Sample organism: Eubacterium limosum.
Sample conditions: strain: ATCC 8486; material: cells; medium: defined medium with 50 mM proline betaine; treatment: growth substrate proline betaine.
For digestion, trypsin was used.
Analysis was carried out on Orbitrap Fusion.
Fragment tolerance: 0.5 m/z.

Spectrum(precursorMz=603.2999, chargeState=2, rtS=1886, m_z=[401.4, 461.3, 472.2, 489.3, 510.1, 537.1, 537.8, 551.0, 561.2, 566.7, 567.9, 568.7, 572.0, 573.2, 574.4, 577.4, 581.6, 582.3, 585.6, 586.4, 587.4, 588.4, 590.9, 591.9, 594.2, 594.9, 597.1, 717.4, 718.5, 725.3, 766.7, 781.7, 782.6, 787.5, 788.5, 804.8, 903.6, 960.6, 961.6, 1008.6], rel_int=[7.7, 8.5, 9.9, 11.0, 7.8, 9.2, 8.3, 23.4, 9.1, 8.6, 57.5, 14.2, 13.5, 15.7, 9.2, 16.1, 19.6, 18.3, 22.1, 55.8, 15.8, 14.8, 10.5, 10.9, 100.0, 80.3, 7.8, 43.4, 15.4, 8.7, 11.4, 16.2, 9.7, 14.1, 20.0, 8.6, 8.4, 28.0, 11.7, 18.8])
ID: MNGWMGQLIR (high)
Modified residues: none | Formula: C52H84N16O13S2 | Error: +0.6 ppm | Cleavages seen: 6 of 9 | Order not shown by the fragments: G6-Q7, L8-R10
Annotation:
401.4,y3
461.3,a4
472.2,b4-NH3
489.3,b4
537.8,y9^2
586.4,y5
587.4,y5 iso1
594.2,precursor-H2O^2
717.4,y6
718.5,y6 iso1
903.6,y7
960.6,y8
961.6,y8 iso1